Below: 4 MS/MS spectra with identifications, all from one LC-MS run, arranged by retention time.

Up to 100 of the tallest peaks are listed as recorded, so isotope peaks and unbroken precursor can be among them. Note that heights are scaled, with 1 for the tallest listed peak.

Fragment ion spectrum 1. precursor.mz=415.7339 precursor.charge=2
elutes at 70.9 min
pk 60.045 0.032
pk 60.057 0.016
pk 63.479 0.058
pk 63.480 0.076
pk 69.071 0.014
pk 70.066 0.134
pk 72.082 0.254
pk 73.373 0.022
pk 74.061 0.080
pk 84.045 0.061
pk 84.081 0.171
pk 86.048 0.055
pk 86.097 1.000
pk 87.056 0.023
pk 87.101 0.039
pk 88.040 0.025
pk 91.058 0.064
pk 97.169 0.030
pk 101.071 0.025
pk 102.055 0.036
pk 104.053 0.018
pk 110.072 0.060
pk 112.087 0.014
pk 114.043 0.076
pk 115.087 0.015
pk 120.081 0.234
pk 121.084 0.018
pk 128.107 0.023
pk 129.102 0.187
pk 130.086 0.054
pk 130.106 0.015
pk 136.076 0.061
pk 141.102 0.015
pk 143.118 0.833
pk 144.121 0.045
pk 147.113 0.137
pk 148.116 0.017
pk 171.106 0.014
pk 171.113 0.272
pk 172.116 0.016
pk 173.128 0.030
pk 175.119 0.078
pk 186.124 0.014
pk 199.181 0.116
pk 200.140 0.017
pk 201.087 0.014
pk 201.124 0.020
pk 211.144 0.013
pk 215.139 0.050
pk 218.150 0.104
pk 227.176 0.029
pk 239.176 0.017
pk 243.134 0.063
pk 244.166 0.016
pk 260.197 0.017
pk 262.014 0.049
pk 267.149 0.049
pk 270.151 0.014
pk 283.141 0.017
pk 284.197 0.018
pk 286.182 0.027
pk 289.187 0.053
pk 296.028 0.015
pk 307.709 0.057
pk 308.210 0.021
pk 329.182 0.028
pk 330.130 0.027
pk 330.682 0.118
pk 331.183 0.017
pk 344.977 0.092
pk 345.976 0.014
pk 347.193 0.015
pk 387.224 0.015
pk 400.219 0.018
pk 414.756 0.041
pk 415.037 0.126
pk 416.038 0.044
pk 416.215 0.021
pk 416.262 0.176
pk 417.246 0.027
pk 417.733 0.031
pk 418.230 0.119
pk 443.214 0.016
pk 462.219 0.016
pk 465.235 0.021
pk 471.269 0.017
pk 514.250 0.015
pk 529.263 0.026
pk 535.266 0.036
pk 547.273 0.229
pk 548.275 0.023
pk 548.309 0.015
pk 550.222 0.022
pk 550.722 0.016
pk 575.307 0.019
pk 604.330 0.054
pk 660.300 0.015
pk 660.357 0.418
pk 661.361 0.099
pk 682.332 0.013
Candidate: GLLEEAAK
Match confidence: very high
Molecular formula: C36H63N9O13
Share of listed intensity explained: 62%
Backbone bonds with an ion: 7 of 7
Order not fixed by the main ion series: none
Fragment assignments: imm(E-H2O) (84.045) | imm(K-NH3) (84.081) | imm(L/I) (86.097) | imm(L/I)+i (87.101) | imm(E) (102.055) | y1-H2O (129.102) | y1-NH3 (130.086) | y1-H2O+i (130.106) | a2 (143.118) | a2+i (144.121) | y1 (147.113) | y1+i (148.116) | b2 (171.113) | b2+i (172.116) | internal LL-CO (199.181) | y2-H2O (200.140) | internal EA (201.087) | y2-NH3 (201.124) | internal LE-CO (215.139) | y2 (218.150) | internal LL (227.176) | internal LE (243.134) | b3 (284.197) | y3 (289.187) | internal EEA (330.130) | y6^2 (330.682) | y6^2+i (331.183) | y7^2 (387.224) | y4-H2O (400.219) | y4 (418.230) | internal LEEA (443.214) | y5-H2O (529.263) | y5 (547.273) | y5+i (548.275) | y6 (660.357) | y6+i (661.361)

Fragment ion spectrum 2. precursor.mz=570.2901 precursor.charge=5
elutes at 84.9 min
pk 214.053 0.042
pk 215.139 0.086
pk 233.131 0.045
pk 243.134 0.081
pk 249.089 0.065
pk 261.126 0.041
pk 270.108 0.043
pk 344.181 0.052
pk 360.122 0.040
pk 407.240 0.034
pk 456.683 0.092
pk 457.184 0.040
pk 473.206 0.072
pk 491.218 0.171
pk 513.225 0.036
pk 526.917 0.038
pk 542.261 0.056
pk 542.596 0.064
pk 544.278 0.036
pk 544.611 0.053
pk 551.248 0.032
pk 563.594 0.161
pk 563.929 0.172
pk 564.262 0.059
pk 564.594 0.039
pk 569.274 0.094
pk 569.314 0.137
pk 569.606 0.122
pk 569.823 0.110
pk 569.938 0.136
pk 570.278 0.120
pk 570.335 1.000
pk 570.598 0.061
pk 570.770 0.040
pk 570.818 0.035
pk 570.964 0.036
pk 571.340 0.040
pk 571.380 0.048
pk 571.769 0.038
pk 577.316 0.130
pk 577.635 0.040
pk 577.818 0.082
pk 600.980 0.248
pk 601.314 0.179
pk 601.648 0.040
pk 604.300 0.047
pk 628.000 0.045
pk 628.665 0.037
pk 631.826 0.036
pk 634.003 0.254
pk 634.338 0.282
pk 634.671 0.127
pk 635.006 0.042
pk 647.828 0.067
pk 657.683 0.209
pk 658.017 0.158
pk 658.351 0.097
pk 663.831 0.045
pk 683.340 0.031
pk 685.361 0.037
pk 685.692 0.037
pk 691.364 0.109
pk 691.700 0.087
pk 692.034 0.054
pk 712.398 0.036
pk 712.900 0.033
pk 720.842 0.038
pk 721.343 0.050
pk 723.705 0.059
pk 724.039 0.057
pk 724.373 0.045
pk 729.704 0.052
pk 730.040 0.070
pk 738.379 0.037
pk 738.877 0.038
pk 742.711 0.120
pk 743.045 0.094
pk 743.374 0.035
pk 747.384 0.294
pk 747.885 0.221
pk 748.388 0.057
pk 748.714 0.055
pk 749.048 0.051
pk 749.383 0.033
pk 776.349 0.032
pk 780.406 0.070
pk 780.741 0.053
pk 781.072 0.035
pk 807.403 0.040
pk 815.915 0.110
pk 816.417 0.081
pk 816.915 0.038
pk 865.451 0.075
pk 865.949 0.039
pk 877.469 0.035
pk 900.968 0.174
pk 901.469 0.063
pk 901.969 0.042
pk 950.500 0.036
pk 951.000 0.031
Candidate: IETM[+15.9949]LGDTAVAVHPQDDRYKHLHGK
Match confidence: very high
Molecular formula: C123H195N37O39S
Share of listed intensity explained: 51%
Backbone bonds with an ion: 13 of 24
Order not fixed by the main ion series: I1-E2, P14-D16, D17-K25
Fragment assignments: a2 (215.139) | internal M[+15.9949]L-CO (233.131) | b2 (243.134) | internal TM[+15.9949] (249.089) | internal M[+15.9949]L (261.126) | b3 (344.181) | internal VAVH (407.240) | b4-H2O (473.206) | b4 (491.218) | y13^3 (544.278) | y13^3+i (544.611) | y9^2 (577.316) | y9^2+i (577.818) | y15^3 (600.980) | y15^3+i (601.314) | y15^3+2i (601.648) | b5 (604.300) | y16^3 (634.003) | y16^3+i (634.338) | y16^3+2i (634.671) | y16^3+3i (635.006) | y17^3 (657.683) | y17^3+i (658.017) | y17^3+2i (658.351) | y18^3 (691.364) | y18^3+i (691.700) | y18^3+2i (692.034) | y19^3 (729.704) | y19^3+i (730.040) | y12-H2O^2 (738.379) | y12-NH3^2 (738.877) | y12^2 (747.384) | y12^2+i (747.885) | y12^2+2i (748.388) | b7 (776.349) | y13-NH3^2 (807.403) | y13^2 (815.915) | y13^2+i (816.417) | y13^2+2i (816.915) | y14^2 (865.451) | y14^2+i (865.949) | y15^2 (900.968) | y15^2+i (901.469) | y15^2+2i (901.969) | y16^2 (950.500) | y16^2+i (951.000)

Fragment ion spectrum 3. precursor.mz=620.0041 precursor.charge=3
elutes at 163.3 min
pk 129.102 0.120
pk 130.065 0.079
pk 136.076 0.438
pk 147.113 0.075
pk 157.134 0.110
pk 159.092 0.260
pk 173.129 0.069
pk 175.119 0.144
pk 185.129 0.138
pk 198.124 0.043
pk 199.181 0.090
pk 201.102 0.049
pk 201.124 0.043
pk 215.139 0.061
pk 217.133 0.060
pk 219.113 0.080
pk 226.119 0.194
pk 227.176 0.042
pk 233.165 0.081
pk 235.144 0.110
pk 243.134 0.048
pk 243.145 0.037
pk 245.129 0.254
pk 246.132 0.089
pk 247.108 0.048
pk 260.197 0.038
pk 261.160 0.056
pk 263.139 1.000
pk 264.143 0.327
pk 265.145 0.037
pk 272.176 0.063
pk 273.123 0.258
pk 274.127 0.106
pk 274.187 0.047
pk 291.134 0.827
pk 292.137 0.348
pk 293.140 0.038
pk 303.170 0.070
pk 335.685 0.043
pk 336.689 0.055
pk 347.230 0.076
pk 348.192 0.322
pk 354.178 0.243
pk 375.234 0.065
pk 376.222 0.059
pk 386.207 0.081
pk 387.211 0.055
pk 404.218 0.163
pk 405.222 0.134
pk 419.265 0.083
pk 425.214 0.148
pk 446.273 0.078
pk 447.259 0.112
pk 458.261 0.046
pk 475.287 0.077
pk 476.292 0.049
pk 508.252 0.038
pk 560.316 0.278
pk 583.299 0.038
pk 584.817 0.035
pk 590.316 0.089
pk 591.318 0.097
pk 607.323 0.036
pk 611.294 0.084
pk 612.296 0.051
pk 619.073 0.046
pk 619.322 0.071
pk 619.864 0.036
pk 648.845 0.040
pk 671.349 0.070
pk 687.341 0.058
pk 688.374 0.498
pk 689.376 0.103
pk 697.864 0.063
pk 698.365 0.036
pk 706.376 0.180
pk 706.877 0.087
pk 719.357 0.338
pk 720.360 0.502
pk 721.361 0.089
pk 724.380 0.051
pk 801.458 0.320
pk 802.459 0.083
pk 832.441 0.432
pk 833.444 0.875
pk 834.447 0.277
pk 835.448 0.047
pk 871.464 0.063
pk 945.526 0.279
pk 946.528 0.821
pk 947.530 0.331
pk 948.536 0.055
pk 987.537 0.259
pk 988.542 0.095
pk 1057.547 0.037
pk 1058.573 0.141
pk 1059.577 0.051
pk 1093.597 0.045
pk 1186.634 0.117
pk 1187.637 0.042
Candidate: LAYVPQQAWIQNATVR
Match confidence: very high
Molecular formula: C85H132N24O23
Share of listed intensity explained: 33%
Backbone bonds with an ion: 13 of 15
Order not fixed by the main ion series: L1-A2, P5-Q6
Fragment assignments: imm(Y) (136.076) | a2 (157.134) | imm(W) (159.092) | y1 (175.119) | b2 (185.129) | y2 (274.187) | y6-H2O^2 (335.685) | b3 (348.192) | internal PQQ (354.178) | y3 (375.234) | a4 (419.265) | internal PQQA (425.214) | y4 (446.273) | b4 (447.259) | y5 (560.316) | y10-H2O^2 (584.817) | internal PQQAW (611.294) | internal PQQAW+i (612.296) | y11-H2O^2 (648.845) | y6-NH3 (671.349) | y6 (688.374) | y6+i (689.376) | y12-NH3^2 (697.864) | y12-NH3^2+i (698.365) | y12^2 (706.376) | y12^2+i (706.877) | internal PQQAWI (724.380) | y7 (801.458) | y7+i (802.459) | b8 (871.464) | y8 (987.537) | y8+i (988.542) | b9 (1057.547) | y9 (1058.573) | y9+i (1059.577) | y10 (1186.634) | y10+i (1187.637)

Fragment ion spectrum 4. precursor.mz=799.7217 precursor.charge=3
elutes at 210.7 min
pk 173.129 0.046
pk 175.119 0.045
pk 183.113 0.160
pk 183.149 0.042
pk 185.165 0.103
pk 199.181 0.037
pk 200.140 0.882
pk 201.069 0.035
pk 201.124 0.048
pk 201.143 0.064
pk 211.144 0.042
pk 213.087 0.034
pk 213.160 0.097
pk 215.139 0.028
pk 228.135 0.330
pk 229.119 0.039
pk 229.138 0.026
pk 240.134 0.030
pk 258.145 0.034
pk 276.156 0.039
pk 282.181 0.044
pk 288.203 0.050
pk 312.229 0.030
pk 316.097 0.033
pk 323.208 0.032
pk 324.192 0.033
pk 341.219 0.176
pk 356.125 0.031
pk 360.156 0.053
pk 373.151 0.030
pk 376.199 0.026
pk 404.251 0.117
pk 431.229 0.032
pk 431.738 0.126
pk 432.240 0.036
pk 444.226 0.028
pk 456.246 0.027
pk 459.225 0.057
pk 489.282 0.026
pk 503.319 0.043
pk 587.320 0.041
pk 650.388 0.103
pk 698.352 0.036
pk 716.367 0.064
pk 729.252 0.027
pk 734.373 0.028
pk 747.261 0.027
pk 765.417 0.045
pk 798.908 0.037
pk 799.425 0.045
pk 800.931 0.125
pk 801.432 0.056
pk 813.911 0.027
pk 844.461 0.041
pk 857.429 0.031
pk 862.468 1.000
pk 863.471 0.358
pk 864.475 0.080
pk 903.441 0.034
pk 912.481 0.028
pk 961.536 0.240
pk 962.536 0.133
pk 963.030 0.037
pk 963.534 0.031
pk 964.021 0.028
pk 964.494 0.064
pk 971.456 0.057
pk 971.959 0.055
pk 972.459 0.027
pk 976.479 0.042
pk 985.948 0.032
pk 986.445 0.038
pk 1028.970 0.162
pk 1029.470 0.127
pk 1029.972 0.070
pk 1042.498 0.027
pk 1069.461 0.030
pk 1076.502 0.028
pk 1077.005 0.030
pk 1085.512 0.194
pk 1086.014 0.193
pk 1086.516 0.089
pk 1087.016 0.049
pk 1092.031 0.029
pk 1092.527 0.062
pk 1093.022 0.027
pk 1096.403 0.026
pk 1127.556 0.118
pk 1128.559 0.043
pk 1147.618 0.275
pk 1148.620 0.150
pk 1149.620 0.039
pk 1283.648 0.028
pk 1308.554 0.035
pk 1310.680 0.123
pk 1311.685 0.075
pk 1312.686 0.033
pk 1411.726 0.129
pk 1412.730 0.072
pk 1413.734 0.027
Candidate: NLLDC[+125.0477]SSQTYWVPDFVKEK
Match confidence: very high
Molecular formula: C109H161N25O34S
Share of listed intensity explained: 76%
Backbone bonds with an ion: 15 of 18
Order not fixed by the main ion series: N1-L2, S7-Q8, E18-K19
Fragment assignments: a2 (200.140) | internal LD-CO (201.124) | a2+i (201.143) | internal PD (213.087) | b2 (228.135) | internal LD (229.119) | b2+i (229.138) | y2-H2O (258.145) | y2 (276.156) | internal C[+125.0477]S (316.097) | b3-H2O (323.208) | b3-NH3 (324.192) | b3 (341.219) | internal PDF (360.156) | y3 (404.251) | y7^2 (431.738) | y7^2+i (432.240) | b4 (456.246) | internal VPDF (459.225) | y4 (503.319) | internal PDFVK (587.320) | y5 (650.388) | internal PDFVKE (716.367) | y6 (765.417) | y13^2 (813.911) | y7-H2O (844.461) | y14^2 (857.429) | y7 (862.468) | y7+i (863.471) | y7+2i (864.475) | y8 (961.536) | y8+i (962.536) | y8+2i (963.534) | y15^2 (971.456) | y15^2+i (971.959) | y15^2+2i (972.459) | y16^2 (1028.970) | y16^2+i (1029.470) | y16^2+2i (1029.972) | b9-H2O (1069.461) | y17-H2O^2 (1076.502) | y17-H2O^2+i (1077.005) | y17^2 (1085.512) | y17^2+i (1086.014) | y17^2+2i (1086.516) | y17^2+3i (1087.016) | y9 (1147.618) | y9+i (1148.620) | y9+2i (1149.620) | y10 (1310.680) | y10+i (1311.685) | y10+2i (1312.686) | y11 (1411.726) | y11+i (1412.730) | y11+2i (1413.734)

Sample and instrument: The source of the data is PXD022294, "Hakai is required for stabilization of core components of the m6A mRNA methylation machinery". The sample originates from Drosophila melanogaster. Sample details: strain: S2R+; material: cells; genotype: control knockdown (lacZ dsRNA). The enzyme used for digestion was trypsin. Instrument: Q Exactive Plus; fragmentation: HCD.